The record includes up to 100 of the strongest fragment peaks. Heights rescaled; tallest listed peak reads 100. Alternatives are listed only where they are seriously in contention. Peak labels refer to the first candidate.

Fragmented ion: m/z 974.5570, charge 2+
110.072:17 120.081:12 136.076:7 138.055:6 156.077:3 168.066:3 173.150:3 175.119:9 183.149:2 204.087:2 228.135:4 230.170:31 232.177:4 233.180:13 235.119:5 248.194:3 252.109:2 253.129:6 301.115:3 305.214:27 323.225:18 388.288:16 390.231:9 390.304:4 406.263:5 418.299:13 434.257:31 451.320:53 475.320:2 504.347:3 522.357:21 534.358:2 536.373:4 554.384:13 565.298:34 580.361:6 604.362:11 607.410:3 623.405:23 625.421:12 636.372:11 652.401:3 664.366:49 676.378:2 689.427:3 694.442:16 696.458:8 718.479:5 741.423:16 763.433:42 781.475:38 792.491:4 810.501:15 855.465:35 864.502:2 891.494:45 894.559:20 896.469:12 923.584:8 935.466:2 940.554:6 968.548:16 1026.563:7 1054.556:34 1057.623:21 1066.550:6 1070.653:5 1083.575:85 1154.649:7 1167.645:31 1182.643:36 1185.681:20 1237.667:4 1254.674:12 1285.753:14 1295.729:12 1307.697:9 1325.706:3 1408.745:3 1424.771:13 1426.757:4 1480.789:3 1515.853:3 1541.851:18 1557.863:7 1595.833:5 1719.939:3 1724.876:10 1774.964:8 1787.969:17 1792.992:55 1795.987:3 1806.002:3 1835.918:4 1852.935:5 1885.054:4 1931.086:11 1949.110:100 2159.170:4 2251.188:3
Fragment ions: 451.320 y1+ +K[TMTpro], 522.357 y2+ +A, 623.405 y3+ +T, 694.442 y4+ +A, 781.475 y5+ +S, 894.559 y6+ +I, 1057.623 y7+ +Y, 1185.681 y8+ +Q, 434.257 b1+ +[TMTpro]-E, 565.298 b2+ +M, 664.366 b3+ +V, 763.433 b4+ +V, 891.494 b5+ +Q, 1054.556 b6+ +Y, 1167.645 b7+ +I, 1254.674 b8+ +S, 1325.706 b9+ +A, 1426.757 b10+ +T, 504.347 y2-H2O+, 1307.697 b9-H2O+, 1408.745 b10-H2O+, 406.263 a1+, 636.372 a3+, 1026.563 a6+, 136.076 immonium Y, 305.214 whole tag
Peptide matches:
1) [TMTpro]-EMVVQYISATAK[TMTpro] 99%
PTMs: a TMTpro tag on the N-terminus and a TMTpro tag on K12
Elemental formula: C75[13C]14H148N16[15N]4O25S
Explained intensity: 41%
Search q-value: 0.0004
Protein's organism: Python bivittatus
Observed mass: 1947.099 Da
Residues whose order the peaks leave open: none

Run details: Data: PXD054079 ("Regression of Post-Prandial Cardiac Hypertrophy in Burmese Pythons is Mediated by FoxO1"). This one is from Python bivittatus. Conditions of this sample: material: heart ventricle tissue; mixed: pooled feeding timepoints (TMT multiplex). The peptides come from proteins digested with trypsin. The mass spectrometer used for acquisition was Q Exactive HF-X. These are deconvoluted peaks, so an ion of higher charge, the precursor included, can appear at its 1+ m/z.